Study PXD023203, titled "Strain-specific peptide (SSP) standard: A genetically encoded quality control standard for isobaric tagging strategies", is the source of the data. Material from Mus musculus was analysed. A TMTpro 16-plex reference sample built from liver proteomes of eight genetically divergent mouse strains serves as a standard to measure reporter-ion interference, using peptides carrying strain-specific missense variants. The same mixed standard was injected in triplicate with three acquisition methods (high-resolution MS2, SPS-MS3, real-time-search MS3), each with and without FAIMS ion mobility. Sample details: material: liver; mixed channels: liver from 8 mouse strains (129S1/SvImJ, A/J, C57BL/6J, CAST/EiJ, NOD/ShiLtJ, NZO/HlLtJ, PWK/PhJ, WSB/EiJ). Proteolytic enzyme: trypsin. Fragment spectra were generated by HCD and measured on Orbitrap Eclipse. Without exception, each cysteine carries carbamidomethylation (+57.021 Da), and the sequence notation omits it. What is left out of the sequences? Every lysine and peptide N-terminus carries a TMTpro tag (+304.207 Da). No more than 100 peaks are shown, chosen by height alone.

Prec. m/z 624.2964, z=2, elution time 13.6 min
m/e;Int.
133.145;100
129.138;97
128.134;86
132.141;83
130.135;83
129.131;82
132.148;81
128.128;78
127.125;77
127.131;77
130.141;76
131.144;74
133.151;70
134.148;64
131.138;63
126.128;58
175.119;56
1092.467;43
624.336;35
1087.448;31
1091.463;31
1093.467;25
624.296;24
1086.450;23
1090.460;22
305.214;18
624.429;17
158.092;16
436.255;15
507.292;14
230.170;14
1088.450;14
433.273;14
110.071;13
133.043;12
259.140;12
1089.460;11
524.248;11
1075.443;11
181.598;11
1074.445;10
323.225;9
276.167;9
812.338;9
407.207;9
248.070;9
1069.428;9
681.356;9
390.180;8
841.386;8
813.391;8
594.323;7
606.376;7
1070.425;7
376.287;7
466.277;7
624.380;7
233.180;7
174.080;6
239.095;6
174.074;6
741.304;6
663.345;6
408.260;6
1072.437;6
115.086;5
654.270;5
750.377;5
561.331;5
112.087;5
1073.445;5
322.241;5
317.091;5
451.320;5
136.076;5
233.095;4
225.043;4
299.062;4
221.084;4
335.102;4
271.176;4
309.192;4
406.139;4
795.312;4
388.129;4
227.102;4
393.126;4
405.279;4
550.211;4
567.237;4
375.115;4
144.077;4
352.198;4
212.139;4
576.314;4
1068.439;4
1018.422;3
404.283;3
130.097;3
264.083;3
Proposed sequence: MASSCMTR - secure
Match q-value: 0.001; Protein: Protein NDRG2 (Ndrg2, Q9QYG0); Species: Mus musculus; Measured neutral mass: 1246.578 Da; Peptide ends: one end was not made by the enzyme; Residues whose order the peaks leave open: none
Peaks accounted for:
| m/z | ion |
|---|---|
| 175.119 | y1+ |
| 276.167 | y2+ |
| 407.207 | y3+ |
| 567.237 | y4+ |
| 654.270 | y5+ |
| 741.304 | y6+ |
| 812.338 | y7+ |
| 436.255 | b1+ |
| 507.292 | b2+ |
| 594.323 | b3+ |
| 681.356 | b4+ |
| 841.386 | b5+ |
| 158.092 | y1-NH3+ |
| 259.140 | y2-NH3+ |
| 390.180 | y3-NH3+ |
| 550.211 | y4-NH3+ |
| 795.312 | y7-NH3+ |
| 576.314 | b3-H2O+ |
| 663.345 | b4-H2O+ |
| 408.260 | a1+ |
| 813.391 | a5+ |
| 624.296 | precursor++ |
| 317.091 | int(SSC-H2O) |
| 335.102 | int(SSC) |
| 375.115 | int(CMT-H2O) |
| 393.126 | int(CMT) |
| 406.139 | int(ASSC) |
| 112.087 | immonium R-NH3 |
| 133.043 | immonium C(cam) |
| 305.214 | cleaved tag |
| 126.128 | reporter |
| 127.125 | reporter |
| 127.131 | reporter |
| 128.128 | reporter |
| 128.134 | reporter |
| 129.131 | reporter |
| 129.138 | reporter |
| 130.135 | reporter |
| 130.141 | reporter |
| 131.138 | reporter |
| 131.144 | reporter |
| 132.141 | reporter |
| 132.148 | reporter |
| 133.145 | reporter |
| 133.151 | reporter |
| 134.148 | reporter |